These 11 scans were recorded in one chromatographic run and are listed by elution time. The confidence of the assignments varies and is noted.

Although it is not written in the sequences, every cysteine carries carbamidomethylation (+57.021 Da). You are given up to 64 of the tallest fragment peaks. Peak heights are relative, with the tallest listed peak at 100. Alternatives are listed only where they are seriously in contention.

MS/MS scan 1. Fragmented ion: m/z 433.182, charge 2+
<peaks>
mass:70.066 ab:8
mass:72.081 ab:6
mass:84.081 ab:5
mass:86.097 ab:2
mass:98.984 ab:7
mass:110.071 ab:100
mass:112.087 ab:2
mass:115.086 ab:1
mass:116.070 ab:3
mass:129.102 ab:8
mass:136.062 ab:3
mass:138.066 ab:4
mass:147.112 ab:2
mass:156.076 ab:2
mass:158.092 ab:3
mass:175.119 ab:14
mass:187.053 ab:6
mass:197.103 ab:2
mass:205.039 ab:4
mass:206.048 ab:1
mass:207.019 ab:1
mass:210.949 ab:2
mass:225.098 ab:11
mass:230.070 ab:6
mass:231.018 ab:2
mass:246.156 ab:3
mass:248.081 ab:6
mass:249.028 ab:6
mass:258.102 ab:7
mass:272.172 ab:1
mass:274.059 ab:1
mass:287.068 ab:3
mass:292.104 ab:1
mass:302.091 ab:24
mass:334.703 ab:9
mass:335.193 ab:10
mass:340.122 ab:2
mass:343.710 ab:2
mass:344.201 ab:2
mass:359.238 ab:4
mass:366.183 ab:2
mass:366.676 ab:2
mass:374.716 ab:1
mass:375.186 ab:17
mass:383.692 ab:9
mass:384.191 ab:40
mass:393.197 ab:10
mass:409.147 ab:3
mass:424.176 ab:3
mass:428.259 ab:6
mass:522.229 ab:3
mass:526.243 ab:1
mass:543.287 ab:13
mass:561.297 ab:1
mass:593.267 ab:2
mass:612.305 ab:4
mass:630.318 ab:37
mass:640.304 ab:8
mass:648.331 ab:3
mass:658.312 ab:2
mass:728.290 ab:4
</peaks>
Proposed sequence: HSDS(+79.97)IAR
Estimated confidence: 0.99
Also possible: none
Calculated mass: 864.3491 Da
Matched intensity: 56%
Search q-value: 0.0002
Annotated peaks: 110.071 = imm(H) | 384.191 = precursor-H3PO4^2 | 630.318 = y6-H3PO4 | 175.119 = y1 | 543.287 = y5-H3PO4 | 225.098 = b2 | 428.259 = y4-H3PO4 | 359.238 = y3 | 728.290 = y6 | 424.176 = precursor-H2O^2 | 522.229 = b5-H3PO4 | 246.156 = y2 | 158.092 = y1-NH3 | 409.147 = b4-H3PO4 | 112.087 = imm(R-NH3) | 197.103 = a2 | 340.122 = b3 | 593.267 = b6-H3PO4 | 86.097 = imm(L/I) | 526.243 = y4

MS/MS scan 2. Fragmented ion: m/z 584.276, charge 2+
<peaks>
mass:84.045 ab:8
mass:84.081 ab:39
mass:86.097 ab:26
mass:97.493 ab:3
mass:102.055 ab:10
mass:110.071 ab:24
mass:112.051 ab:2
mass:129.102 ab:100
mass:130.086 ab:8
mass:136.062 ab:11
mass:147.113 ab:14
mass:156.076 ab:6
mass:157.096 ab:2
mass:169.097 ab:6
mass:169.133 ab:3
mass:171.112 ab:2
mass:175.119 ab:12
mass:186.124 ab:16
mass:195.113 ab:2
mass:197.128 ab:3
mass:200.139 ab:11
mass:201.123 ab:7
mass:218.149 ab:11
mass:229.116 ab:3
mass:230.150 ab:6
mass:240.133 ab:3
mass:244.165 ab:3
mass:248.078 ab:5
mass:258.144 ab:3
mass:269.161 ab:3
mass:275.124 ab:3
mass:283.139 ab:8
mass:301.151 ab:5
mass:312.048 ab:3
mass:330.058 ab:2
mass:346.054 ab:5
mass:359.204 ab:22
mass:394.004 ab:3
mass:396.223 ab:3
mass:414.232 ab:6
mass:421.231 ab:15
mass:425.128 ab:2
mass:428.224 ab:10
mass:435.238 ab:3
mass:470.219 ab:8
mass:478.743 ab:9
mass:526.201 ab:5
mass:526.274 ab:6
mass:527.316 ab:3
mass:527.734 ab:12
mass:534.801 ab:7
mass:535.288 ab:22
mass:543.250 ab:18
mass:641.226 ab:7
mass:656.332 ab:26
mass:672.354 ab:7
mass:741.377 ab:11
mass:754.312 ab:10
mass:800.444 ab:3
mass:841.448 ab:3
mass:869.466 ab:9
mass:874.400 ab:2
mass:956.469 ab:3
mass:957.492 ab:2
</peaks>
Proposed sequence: IDGKLDS(+79.97)PSR
Estimated confidence: 0.98
Also possible: none
Calculated mass: 1166.5333 Da
Matched intensity: 45%
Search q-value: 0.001
Annotated peaks: 84.081 = imm(K-NH3) | 656.332 = y6-H3PO4 | 86.097 = imm(L/I) | 359.204 = y3 | 535.288 = precursor-H3PO4^2 | 543.250 = y5-H3PO4 | 421.231 = y8-H3PO4^2 | 527.734 = y9^2 | 175.119 = y1 | 754.312 = y6 | 428.224 = y4-H3PO4 | 478.743 = y9-H3PO4^2 | 470.219 = y8^2 | 641.226 = y5 | 201.123 = a2 | 414.232 = b4 | 526.201 = y4 | 301.151 = internal DGK | 527.316 = b5 | 229.116 = b2 | 841.448 = y8-H3PO4 | 956.469 = y9-H3PO4 | 258.144 = a3 | 396.223 = b4-H2O

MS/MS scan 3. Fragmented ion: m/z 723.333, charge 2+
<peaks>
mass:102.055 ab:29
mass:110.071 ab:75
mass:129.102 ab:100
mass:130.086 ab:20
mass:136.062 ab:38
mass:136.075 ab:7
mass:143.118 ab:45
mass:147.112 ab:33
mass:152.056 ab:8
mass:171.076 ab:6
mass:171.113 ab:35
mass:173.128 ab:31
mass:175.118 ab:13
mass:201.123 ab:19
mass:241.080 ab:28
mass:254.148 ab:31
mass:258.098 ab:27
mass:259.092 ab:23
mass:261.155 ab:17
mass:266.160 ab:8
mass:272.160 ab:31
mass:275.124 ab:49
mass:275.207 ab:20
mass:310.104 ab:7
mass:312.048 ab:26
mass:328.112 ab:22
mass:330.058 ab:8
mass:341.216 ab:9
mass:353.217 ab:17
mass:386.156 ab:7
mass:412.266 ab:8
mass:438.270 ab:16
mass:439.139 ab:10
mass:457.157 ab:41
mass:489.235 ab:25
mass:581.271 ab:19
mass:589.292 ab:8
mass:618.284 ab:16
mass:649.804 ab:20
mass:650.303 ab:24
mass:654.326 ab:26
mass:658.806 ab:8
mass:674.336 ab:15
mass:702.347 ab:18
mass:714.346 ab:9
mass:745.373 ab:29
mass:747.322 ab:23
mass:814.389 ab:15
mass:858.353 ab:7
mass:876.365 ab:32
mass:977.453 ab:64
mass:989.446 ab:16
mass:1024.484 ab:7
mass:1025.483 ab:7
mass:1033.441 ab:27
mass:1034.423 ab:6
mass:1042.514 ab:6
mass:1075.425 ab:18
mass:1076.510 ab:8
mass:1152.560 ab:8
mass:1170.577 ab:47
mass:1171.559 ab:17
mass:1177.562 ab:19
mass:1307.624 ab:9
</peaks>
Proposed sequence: AVTVYS(+79.97)PEDEKK
Estimated confidence: 0.99
Also possible: none
Calculated mass: 1444.6487 Da
Matched intensity: 40%
Protein's organism: Macaca mulatta
Annotated peaks: 129.102 = y1-H2O | 977.453 = y8-H3PO4 | 143.118 = a2 | 171.113 = b2 | 147.112 = y1 | 254.148 = b3-H2O | 272.160 = b3 | 745.373 = y6 | 102.055 = imm(E) | 489.235 = y8-H3PO4^2 | 130.086 = y1-NH3 | 275.207 = y2 | 1177.562 = y10-H3PO4 | 1075.425 = y8 | 353.217 = b4-H2O | 814.389 = y7-H3PO4 | 674.336 = precursor-H3PO4^2 | 589.292 = y10-H3PO4^2 | 136.075 = imm(Y)

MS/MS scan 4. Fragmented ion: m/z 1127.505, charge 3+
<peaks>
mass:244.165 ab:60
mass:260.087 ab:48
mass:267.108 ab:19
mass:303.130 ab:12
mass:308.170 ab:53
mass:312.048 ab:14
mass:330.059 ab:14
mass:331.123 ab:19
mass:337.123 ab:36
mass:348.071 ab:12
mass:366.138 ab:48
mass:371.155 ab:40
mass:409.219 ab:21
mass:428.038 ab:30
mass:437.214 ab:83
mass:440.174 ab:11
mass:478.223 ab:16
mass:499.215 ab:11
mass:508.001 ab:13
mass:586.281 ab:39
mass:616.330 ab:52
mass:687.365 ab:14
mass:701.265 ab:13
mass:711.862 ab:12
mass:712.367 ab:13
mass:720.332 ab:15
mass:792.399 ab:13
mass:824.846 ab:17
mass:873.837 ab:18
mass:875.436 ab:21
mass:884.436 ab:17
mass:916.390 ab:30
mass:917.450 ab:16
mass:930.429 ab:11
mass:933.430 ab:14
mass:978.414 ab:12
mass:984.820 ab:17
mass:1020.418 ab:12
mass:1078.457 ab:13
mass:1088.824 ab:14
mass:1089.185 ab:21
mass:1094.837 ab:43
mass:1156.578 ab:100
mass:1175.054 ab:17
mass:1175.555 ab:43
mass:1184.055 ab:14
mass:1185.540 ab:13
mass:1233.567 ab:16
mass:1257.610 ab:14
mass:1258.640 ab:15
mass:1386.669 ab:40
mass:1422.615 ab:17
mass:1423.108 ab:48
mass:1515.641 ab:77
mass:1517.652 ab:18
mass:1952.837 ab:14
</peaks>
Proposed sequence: SDGAPASDSKPGSSEAAPSS(+79.97)KETPAATEAPSSTPK
Estimated confidence: 0.60
Also possible: SDGAPASDSKPGSSEAAPS(+79.97)SKETPAATEAPSSTPK (confidence 0.30)
Positional isomers that this scan does not fully resolve.
Annotated peaks, assuming the first: 1156.578 = y12 | 1515.641 = b17 | 244.165 = y2 | 616.330 = y6 | 1423.108 = b30-NH3^2 | 260.087 = b3 | 1094.837 = precursor-H3PO4^3 | 1386.669 = y14 | 371.155 = internal PASD | 586.281 = internal PASDSK | 916.390 = b10 | 331.123 = b4 | 1422.615 = b30-H2O^2 | 884.436 = y18-H3PO4^2 | 917.450 = y9 | 687.365 = y7 | 933.430 = y18^2 | 1257.610 = y13 | 1184.055 = y25-H3PO4^2 | 701.265 = b8 | 792.399 = y16-H3PO4^2 | 303.130 = a4 | 499.215 = b6

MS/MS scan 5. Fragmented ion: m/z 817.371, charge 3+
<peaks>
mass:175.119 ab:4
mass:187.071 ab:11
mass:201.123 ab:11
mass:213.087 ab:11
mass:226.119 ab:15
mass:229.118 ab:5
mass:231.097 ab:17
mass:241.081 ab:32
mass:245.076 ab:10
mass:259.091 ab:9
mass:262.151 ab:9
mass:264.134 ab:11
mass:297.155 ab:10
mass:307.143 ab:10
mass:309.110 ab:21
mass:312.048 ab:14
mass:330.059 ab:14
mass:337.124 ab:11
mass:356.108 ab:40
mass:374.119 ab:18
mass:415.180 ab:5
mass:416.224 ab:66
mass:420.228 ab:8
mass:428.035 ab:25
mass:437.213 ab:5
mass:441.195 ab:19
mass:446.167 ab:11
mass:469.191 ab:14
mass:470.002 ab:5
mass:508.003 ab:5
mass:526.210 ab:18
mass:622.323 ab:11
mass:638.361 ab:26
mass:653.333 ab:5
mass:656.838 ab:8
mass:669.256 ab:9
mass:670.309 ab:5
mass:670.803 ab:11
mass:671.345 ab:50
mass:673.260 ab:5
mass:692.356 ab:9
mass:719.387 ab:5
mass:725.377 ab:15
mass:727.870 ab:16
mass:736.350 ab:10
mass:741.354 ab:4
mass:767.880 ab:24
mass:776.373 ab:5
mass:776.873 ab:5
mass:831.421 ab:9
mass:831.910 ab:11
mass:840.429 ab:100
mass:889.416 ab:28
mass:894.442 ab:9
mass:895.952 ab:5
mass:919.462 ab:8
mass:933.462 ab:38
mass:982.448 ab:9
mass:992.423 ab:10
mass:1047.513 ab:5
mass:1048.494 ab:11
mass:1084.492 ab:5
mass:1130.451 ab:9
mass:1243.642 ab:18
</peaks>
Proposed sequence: EEDLGEPQAAS(+79.97)PQHRPAHLCK
Estimated confidence: 0.99
Also possible: none
Calculated mass: 2449.0846 Da
Matched intensity: 53%
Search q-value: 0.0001
Annotated peaks: 840.429 = y15-H3PO4^2 | 356.108 = b3-H2O | 933.462 = y17-H3PO4^2 | 241.081 = b2-H2O | 889.416 = y15^2 | 526.210 = b5-H2O | 1243.642 = y10 | 374.119 = b3 | 231.097 = a2 | 727.870 = y13-H3PO4^2 | 725.377 = y6 | 226.119 = internal PQ | 469.191 = b4-H2O | 622.323 = y10^2 | 201.123 = internal DL-CO | 187.071 = internal GE | 297.155 = internal PQA | 307.143 = y2 | 245.076 = internal ED | 259.091 = b2 | 982.448 = y17^2 | 692.356 = y12-H3PO4^2 | 656.838 = y11-H3PO4^2 | 420.228 = y3 | 1047.513 = y19-H3PO4^2 | 415.180 = internal EDLG | 673.260 = b6 | 776.873 = y13^2 | 229.118 = internal DL | 741.354 = y12^2

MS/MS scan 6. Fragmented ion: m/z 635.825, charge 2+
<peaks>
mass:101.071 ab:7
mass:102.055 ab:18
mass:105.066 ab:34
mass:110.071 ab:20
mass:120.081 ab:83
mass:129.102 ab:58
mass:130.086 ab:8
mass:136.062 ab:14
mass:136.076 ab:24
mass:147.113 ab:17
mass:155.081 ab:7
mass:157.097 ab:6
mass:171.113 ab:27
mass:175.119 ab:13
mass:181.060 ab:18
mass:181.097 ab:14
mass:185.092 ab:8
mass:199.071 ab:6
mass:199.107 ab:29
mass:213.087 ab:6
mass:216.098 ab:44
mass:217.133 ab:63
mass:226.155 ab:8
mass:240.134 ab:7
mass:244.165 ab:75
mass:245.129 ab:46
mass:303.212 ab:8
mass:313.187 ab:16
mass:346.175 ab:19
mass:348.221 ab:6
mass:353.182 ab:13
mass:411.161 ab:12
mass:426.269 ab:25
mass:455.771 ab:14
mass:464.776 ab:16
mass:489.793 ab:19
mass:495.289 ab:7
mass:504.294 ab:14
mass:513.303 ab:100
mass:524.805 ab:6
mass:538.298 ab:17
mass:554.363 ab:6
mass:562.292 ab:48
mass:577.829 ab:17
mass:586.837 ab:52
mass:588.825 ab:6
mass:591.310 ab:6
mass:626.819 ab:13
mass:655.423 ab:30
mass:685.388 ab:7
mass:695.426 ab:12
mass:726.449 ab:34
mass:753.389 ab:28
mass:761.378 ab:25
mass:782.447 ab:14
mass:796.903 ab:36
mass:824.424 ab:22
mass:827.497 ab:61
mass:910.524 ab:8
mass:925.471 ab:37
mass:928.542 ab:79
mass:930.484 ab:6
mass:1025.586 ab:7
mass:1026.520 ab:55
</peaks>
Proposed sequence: FPTTATKIS(+79.97)PK
Estimated confidence: 0.99
Also possible: none
Calculated mass: 1269.6370 Da
Matched intensity: 68%
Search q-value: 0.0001
Protein's organism: Macaca mulatta
Annotated peaks: 513.303 = y10-H3PO4^2 | 120.081 = imm(F) | 928.542 = y9-H3PO4 | 244.165 = y2 | 217.133 = a2 | 827.497 = y8-H3PO4 | 129.102 = y1-H2O | 1026.520 = y9 | 586.837 = precursor-H3PO4^2 | 562.292 = y10^2 | 245.129 = b2 | 925.471 = y8 | 726.449 = y7-H3PO4 | 199.107 = internal PT | 753.389 = y6 | 171.113 = internal PT-CO | 426.269 = y4-H3PO4 | 824.424 = y7 | 346.175 = b3 | 147.113 = y1 | 464.776 = y9-H3PO4^2 | 313.187 = y3-H3PO4 | 181.097 = internal PT-H2O | 626.819 = precursor-H2O^2 | 411.161 = y3 | 130.086 = y1-NH3 | 226.155 = y2-H2O | 1025.586 = y10-H3PO4 | 554.363 = y5-H3PO4

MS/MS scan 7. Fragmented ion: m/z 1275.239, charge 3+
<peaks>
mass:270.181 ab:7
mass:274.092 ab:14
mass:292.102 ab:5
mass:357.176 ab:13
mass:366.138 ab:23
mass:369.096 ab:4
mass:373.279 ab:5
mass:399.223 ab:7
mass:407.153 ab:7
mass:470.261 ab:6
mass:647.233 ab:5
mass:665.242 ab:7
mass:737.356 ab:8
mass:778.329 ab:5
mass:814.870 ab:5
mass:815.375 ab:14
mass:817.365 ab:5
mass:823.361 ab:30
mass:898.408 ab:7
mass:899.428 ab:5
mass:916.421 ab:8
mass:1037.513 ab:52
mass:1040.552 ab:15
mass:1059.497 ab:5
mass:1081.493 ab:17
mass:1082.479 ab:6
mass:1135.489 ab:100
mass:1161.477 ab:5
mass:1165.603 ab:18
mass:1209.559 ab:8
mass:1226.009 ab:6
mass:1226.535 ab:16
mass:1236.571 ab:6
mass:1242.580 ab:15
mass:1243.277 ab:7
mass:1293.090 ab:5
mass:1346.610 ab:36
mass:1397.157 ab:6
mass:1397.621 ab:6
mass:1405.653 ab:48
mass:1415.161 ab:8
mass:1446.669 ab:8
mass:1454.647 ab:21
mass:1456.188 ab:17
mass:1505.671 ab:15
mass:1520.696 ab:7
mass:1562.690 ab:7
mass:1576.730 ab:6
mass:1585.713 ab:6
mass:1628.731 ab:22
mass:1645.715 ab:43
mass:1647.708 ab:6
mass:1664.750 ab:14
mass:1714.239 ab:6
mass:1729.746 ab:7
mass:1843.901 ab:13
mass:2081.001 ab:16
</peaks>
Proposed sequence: IGVEASEETPQTSLSSARPGT(+79.97)PSDHQSQEASQFER
Estimated confidence: 0.60
Also possible: IGVEASEETPQTSLS(+79.97)SARPGTPSDHQSQEASQFER (confidence 0.10); IGVEASEETPQTS(+79.97)LSSARPGTPSDHQSQEASQFER (confidence 0.10); IGVEASEETPQTSLSS(+79.97)ARPGTPSDHQSQEASQFER (confidence 0.10)
Positional isomers that this scan does not fully resolve.
Annotated peaks, assuming the first: 1405.653 = y26-H3PO4^2 | 1645.715 = y14 | 1346.610 = y11 | 823.361 = y14^2 | 1628.731 = y30-H3PO4^2 | 1454.647 = y26^2 | 1081.493 = y9 | 1456.188 = y27-H3PO4^2 | 2081.001 = b21-H3PO4 | 1242.580 = b12 | 815.375 = b8 | 357.176 = internal GVEA | 1843.901 = b18 | 1209.559 = y10 | 737.356 = y6 | 916.421 = b9 | 1520.696 = y28-H3PO4^2 | 898.408 = b9-H2O | 270.181 = b3 | 399.223 = b4 | 470.261 = b5 | 1397.621 = y25-NH3^2 | 1293.090 = y24-H3PO4^2

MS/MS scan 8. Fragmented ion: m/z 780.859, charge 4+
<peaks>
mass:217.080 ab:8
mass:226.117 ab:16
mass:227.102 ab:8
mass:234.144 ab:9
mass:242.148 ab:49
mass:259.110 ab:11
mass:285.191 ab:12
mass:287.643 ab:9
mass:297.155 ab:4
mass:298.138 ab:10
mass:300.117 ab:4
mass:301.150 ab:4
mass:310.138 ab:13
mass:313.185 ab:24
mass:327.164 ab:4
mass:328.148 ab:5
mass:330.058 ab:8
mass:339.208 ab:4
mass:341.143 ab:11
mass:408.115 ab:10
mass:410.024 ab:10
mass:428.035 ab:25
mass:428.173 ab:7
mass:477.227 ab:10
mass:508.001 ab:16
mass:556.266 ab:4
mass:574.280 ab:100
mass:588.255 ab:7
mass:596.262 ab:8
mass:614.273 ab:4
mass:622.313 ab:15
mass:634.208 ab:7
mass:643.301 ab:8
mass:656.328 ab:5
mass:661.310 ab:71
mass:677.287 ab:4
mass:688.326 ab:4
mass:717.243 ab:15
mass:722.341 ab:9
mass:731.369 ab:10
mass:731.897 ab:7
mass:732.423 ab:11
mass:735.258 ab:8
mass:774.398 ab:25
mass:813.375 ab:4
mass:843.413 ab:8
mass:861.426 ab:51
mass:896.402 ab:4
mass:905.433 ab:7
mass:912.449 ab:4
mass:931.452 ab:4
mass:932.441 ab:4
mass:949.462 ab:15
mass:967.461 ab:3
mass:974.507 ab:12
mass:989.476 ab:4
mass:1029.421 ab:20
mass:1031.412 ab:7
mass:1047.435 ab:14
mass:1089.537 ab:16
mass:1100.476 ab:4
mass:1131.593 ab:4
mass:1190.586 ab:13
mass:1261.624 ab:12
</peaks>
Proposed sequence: AGLAPET(+79.97)PETPAGASETAQATDLSLSPGGESK
Estimated confidence: 0.80
Also possible: AGLAPETPET(+79.97)PAGASETAQATDLSLSPGGESK (confidence 0.10)
Positional isomers that this scan does not fully resolve.
Annotated peaks, assuming the first: 574.280 = y6 | 661.310 = y7 | 861.426 = y9 | 242.148 = b3 | 774.398 = y8 | 313.185 = b4 | 1029.421 = b10-H2O | 226.117 = internal PAG | 1089.537 = y11 | 949.462 = b10-H3PO4 | 622.313 = b7-H3PO4 | 1047.435 = b10 | 1190.586 = y12 | 310.138 = internal PET-H2O | 285.191 = a4 | 974.507 = y10 | 1261.624 = y13 | 341.143 = internal PGGE | 477.227 = y5 | 408.115 = internal PET(+79.97) | 298.138 = internal APE | 287.643 = y6^2 | 234.144 = y2 | 722.341 = y15-NH3^2 | 643.301 = y7-H2O | 227.102 = internal PE | 735.258 = internal PET(+79.97)PET | 843.413 = y9-H2O | 217.080 = internal SE | 634.208 = internal PET(+79.97)PE | 428.173 = internal PGGES | 328.148 = internal PET | 301.150 = internal TAQ | 327.164 = internal TPAG | 297.155 = internal PAGA | 556.266 = y6-H2O

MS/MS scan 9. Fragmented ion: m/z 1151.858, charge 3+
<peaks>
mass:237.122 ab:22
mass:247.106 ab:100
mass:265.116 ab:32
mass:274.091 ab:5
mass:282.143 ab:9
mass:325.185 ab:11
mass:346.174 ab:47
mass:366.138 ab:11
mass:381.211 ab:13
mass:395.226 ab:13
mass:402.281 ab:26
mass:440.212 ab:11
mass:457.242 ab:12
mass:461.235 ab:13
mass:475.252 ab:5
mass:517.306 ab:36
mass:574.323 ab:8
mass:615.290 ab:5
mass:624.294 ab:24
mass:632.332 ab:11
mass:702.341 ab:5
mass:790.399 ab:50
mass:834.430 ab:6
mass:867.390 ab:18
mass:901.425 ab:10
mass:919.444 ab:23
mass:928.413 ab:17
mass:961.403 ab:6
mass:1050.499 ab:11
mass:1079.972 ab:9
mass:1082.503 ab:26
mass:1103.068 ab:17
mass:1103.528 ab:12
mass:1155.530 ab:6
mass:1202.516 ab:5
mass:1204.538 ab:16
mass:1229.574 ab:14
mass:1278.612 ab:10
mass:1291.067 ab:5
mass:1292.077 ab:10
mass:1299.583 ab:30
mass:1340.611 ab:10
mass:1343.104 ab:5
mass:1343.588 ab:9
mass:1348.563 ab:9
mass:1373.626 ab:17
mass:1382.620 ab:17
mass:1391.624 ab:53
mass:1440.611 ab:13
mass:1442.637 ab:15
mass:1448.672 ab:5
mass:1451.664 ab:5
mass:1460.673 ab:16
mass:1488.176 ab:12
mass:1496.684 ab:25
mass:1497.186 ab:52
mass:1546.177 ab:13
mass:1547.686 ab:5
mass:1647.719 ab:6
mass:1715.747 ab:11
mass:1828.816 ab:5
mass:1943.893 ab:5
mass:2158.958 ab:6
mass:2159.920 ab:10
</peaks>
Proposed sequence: YTVPLPSPVQDSENLS(+79.97)GESGSFYEGTDDKVR
Estimated confidence: 0.35
Also possible: YTVPLPSPVQDSENLSGES(+79.97)GSFYEGTDDKVR (confidence 0.35); YTVPLPSPVQDS(+79.97)ENLSGESGSFYEGTDDKVR (confidence 0.20)
Positional isomers that this scan does not fully resolve.
Annotated peaks, assuming the first: 247.106 = b2-H2O | 1391.624 = y26-H3PO4^2 | 1497.186 = y28-H3PO4^2 M+1 | 790.399 = y7 | 346.174 = b3-H2O | 517.306 = y4 | 265.116 = b2 | 1299.583 = y11-NH3 | 402.281 = y3 | 1082.503 = y9 | 1496.684 = y28-H3PO4^2 | 624.294 = internal PSPVQD | 919.444 = y8 | 237.122 = a2 | 1373.626 = y12 | 1442.637 = y13-H2O | 1229.574 = y10 | 461.235 = b4 | 395.226 = internal PLPS | 381.211 = internal PSPV | 1440.611 = y26^2 | 325.185 = internal PVQ | 632.332 = y5 | 440.212 = internal PVQD | 1715.747 = y16-H3PO4 | 901.425 = y8-H2O | 1079.972 = y20-H3PO4^2 | 282.143 = internal PSP | 1348.563 = y24^2 | 574.323 = b5 | 2158.958 = y20-H3PO4 | 1828.816 = y17-H3PO4 | 615.290 = y10^2 | 1343.104 = y25-H3PO4^2

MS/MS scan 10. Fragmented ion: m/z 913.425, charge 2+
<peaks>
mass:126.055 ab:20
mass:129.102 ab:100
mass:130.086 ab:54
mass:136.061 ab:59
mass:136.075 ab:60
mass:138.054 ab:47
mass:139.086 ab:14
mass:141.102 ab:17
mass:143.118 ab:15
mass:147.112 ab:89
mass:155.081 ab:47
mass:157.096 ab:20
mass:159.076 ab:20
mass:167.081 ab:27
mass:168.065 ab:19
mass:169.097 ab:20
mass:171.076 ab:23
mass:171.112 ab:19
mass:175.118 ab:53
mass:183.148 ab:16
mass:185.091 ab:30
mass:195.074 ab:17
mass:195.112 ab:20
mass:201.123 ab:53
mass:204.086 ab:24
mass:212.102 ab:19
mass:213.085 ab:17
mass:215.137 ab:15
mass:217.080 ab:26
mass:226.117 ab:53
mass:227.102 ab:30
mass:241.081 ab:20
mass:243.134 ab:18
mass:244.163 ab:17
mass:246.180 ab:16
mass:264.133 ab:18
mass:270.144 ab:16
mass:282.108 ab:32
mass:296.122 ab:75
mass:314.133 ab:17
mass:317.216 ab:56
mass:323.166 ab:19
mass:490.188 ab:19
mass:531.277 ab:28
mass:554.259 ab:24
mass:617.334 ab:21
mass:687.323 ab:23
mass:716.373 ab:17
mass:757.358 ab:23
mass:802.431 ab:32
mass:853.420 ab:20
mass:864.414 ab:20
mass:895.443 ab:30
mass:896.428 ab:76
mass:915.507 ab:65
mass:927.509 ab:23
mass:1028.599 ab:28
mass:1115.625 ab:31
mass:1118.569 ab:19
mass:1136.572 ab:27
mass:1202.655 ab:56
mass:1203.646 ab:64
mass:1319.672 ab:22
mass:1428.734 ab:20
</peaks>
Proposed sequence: ETS(+79.97)PESSLIQDEIAVK
Estimated confidence: 0.75
Also possible: ET(+79.97)SPESSLIQDEIAVK (confidence 0.25)
Positional isomers that this scan does not fully resolve.
Annotated peaks, assuming the first: 129.102 = y1-H2O | 147.112 = y1 | 296.122 = internal PES-H2O | 915.507 = y8 | 1202.655 = y11 | 317.216 = y3 | 130.086 = y1-NH3 | 802.431 = y7 | 1115.625 = y10 | 1028.599 = y9 | 314.133 = internal PES | 213.085 = b2-H2O | 246.180 = y2

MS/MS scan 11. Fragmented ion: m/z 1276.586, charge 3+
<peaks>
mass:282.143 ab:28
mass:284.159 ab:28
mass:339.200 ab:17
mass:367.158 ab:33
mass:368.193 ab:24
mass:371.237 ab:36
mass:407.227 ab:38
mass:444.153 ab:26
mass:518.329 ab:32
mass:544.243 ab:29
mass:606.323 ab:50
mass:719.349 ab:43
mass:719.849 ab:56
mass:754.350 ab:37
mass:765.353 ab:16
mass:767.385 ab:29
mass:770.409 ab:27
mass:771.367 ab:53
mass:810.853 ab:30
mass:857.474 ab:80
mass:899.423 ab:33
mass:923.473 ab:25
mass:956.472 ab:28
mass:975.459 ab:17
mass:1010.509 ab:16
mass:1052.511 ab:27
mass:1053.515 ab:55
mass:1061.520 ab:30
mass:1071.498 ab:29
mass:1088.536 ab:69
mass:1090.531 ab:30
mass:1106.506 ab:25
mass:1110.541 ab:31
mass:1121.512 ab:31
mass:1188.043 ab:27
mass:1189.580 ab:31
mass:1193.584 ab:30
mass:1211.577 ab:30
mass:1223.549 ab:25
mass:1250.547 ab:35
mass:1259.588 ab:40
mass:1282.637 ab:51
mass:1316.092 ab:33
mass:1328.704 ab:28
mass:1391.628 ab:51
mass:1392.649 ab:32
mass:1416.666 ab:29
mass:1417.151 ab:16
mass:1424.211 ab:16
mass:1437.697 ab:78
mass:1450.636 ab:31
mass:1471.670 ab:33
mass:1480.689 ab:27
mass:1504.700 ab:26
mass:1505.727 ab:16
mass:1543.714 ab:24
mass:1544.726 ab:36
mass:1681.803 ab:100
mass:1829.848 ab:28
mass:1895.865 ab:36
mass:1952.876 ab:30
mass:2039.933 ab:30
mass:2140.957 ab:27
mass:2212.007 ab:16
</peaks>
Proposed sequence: TLS(+79.97)MENIQSLNAAYATSGPMYLSDHEGVASTTYPK
Estimated confidence: 0.50
Also possible: T(+79.97)LSMENIQSLNAAYATSGPMYLSDHEGVASTTYPK (confidence 0.35)
Positional isomers that this scan does not fully resolve.
Annotated peaks, assuming the first: 771.367 = b7-H3PO4 | 1391.628 = y13 | 407.227 = y3 | 1895.865 = y17 | 1250.547 = y24-NH3^2 | 1316.092 = y25^2 | 899.423 = b8-H3PO4 | 1471.670 = y28-NH3^2 | 1189.580 = y11 | 2039.933 = y19 | 1952.876 = y18 | 544.243 = b5-H3PO4 | 767.385 = y7 | 284.159 = b3-H3PO4 | 1052.511 = y10 | 2140.957 = y20 | 1188.043 = y22^2 | 1504.700 = y14 | 1106.506 = y21^2 | 1223.549 = y23^2 | 923.473 = y9 | 2212.007 = y21

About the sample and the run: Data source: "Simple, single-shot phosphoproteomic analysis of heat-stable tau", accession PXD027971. Species listed for the study: Macaca mulatta and Rattus norvegicus. Digestion protease: trypsin. MS/MS acquired on Q Exactive.